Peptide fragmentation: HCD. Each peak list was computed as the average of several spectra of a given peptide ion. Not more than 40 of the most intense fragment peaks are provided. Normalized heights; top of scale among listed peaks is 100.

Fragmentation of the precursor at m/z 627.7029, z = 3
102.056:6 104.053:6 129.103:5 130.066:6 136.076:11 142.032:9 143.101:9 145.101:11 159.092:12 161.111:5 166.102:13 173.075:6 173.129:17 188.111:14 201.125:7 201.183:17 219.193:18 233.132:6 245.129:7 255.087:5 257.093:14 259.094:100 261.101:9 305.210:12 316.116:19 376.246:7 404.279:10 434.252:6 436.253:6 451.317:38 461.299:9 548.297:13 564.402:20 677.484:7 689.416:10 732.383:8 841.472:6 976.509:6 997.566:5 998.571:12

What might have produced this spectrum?
[iTRAQ8plex]-ENPSPFVEILK[iTRAQ8plex]
Certainty: 99%
Alternatives: none in contention

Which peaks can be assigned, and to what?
{"y1": 451.317, "y2": 564.402, "b2": 548.297, "tag ion": 305.210, "b4": 732.383, "y3": 677.484, "b1": 434.252, "imm E": 102.056, "b6": 976.509}